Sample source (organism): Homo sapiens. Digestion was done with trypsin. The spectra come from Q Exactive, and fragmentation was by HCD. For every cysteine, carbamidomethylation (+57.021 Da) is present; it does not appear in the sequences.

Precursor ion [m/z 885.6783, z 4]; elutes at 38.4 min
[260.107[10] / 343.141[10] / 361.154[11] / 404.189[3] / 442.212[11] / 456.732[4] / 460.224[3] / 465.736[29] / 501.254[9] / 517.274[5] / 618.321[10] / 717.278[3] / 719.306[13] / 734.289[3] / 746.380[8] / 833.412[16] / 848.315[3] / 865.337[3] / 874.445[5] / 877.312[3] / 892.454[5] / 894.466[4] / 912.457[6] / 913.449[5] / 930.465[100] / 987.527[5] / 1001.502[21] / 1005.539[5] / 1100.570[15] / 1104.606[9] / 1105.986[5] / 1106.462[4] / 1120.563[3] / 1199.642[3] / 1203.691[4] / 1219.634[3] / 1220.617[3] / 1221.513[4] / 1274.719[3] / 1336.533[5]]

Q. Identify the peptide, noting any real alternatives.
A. CVTVCNMENLDPLGIHTGESIVVAPSQTLNDR
Conf.: 99%

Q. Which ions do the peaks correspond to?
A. 260.107 is b2, 343.141 is b3-H2O, 361.154 is b3, 404.189 is y3, 442.212 is b4-H2O, 456.732 is y8-H2O++, 460.224 is b4, 465.736 is y8++, 501.254 is y9++, 517.274 is y4, 618.321 is y5, 746.380 is y6, 833.412 is y7, 848.315 is b7-NH3, 865.337 is b7, 892.454 is y25+++, 930.465 is y8, 1001.502 is y9, 1100.570 is y10, 1105.986 is b20-NH3++, 1199.642 is y11, 1221.513 is b10, 1336.533 is b11

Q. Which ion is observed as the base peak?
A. The ion at m/z 930.465 is y8, corresponding to the last 8 residues (PSQTLNDR), charge 1+.

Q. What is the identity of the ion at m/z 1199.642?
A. m/z 1199.642 is assigned as y11, that is, the last 11 residues (VVAPSQTLNDR), charge 1+.